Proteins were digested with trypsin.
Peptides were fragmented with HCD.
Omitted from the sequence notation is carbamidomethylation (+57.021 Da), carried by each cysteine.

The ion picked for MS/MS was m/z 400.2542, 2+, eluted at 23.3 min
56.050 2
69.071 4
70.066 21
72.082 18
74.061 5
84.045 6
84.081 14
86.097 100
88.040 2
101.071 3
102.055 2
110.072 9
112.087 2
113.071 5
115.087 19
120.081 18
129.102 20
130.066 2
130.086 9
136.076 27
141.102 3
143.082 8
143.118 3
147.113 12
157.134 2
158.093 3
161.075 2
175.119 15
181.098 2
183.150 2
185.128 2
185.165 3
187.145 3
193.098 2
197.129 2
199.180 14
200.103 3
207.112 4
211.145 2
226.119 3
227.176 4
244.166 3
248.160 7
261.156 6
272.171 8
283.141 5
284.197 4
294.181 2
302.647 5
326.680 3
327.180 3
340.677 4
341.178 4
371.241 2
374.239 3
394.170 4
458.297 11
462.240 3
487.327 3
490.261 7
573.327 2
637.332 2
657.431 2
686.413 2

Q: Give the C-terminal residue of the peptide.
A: K, lysine.

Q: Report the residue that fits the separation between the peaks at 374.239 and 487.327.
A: Gap of 113.088 observed, consistent with residue mass 113.084 for leucine or isoleucine (L/I).

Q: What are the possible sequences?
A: AAGLLLNK
Confidence: almost certain, 99%

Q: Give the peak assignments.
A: 84.081: immonium K-NH3; 86.097: immonium L/I; 115.087: a2; 129.102: y1-H2O; 130.086: y1-NH3; 143.082: b2; 147.113: y1; 200.103: b3; 244.166: y4 2+; 261.156: y2; 284.197: internal-GLL; 374.239: y3; 487.327: y4; 657.431: y6

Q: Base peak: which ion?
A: Ion immonium L/I is the peak at m/z 86.097: the immonium ion of leucine or isoleucine.

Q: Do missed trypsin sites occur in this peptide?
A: Zero missed sites.

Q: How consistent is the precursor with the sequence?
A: theoretical_mz=400.2554; error=-3.1 ppm.

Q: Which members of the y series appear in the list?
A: y1, y2, y3, y4 and y6.